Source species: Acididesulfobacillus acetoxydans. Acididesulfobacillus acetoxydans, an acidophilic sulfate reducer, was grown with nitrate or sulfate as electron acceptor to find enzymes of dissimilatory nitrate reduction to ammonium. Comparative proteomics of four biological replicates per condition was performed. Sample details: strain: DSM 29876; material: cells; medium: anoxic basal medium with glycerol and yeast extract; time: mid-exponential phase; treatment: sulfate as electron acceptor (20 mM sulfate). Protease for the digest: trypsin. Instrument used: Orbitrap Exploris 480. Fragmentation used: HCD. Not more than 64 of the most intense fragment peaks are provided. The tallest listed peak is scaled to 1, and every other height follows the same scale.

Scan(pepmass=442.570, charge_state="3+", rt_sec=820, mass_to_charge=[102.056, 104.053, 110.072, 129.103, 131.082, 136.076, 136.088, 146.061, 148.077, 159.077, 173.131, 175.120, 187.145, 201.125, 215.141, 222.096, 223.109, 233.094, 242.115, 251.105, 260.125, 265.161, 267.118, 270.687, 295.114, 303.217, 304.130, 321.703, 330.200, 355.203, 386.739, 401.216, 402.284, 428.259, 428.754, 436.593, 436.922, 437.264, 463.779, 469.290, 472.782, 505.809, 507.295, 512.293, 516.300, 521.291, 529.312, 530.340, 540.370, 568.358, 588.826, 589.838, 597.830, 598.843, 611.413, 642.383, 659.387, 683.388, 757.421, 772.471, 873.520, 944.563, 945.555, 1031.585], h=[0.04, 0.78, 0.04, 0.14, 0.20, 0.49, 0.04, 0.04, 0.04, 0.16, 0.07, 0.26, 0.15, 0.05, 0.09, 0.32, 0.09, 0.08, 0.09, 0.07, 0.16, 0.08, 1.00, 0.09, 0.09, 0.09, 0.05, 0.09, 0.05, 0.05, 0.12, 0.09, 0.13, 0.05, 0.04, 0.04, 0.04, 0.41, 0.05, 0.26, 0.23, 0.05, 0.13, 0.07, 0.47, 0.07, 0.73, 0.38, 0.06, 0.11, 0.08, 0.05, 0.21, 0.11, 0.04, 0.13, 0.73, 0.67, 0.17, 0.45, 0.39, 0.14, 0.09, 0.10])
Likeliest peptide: MYSATLEQVKR
Estimated confidence: 99%
Mods: none
Chemical formula: C57H96N16O18S
Intensity explained: 67%
Cleavages seen: 10 of 10
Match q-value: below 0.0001
Protein: Uncharacterized protein (DEACI_0572, A0A8S0VVP9)
Protein positions: 1-11
Protein's organism: Acididesulfobacillus acetoxydans
Neutral mass: 1324.688 Da
Fragment assignments:
102.056 imm. E
104.053 imm. M
131.082 int(SA-CO)
136.076 imm. Y
159.077 int(SA)
175.120 y1+
187.145 int(TL-CO)
215.141 int(TL)
223.109 int(YS-CO)
233.094 int(YS-H2O)
242.115 int(SAT-H2O)
251.105 int(YS)
260.125 int(SAT)
267.118 a2+
295.114 b2+
303.217 y2+
330.200 y5++
386.739 y6++
402.284 y3+
428.259 y7-H2O++
428.754 y7-NH3++
437.264 y7++
463.779 y8-H2O++
472.782 y8++
507.295 y9-H2O++
516.300 y9++
530.340 y4+
588.826 y10-H2O++
597.830 y10++
659.387 y5+
772.471 y6+
873.520 y7+
944.563 y8+
1031.585 y9+